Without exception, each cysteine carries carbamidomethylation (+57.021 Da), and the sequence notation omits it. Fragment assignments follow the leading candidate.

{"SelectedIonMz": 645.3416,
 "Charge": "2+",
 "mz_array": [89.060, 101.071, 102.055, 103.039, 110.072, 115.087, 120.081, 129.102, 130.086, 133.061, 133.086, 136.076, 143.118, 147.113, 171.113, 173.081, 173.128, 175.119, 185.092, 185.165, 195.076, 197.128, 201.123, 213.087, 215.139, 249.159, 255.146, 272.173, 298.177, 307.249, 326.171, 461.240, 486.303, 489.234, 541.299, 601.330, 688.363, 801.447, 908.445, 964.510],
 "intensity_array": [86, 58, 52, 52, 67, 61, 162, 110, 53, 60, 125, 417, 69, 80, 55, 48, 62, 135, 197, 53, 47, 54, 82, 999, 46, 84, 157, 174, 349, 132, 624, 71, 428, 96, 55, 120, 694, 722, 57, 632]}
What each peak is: 102.06 is immonium E, 136.08 is immonium Y, 143.12 is int. GL-CO, 171.11 is int. GL, 173.13 is int. LS-CO, 175.12 is y1+, 185.09 is a2+, 195.08 is b2-H2O+, 197.13 is int. TL-H2O, 201.12 is int. LS, 213.09 is b2+, 215.14 is int. TL, 255.15 is y2-NH3+, 272.17 is y2+, 298.18 is a3+, 326.17 is b3+, 461.24 is a4+, 486.30 is y4+, 489.23 is b4+, 601.33 is y5+, 688.36 is y6+, 801.45 is y7+, 964.51 is y8+
Suggested sequence: [+26.0157]-EGLYLSDTLPR (strong, 90%)
Modifications: an acetaldehyde adduct on the N-terminus
Bond coverage: 8 of 10
Observed mass: 1288.669 Da
Order not fixed by the main ion series: E1-G2, T8-L9

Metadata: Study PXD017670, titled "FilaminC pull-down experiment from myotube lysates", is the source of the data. Species in the dataset: Homo sapiens and Mus musculus. The sample: strain: C2 myotubes; material: myotube lysate pull-down eluate (gel band). Digest: trypsin. Measurements were performed with Q Exactive as the instrument. These are deconvoluted peaks, so an ion of higher charge, the precursor included, can appear at its 1+ m/z.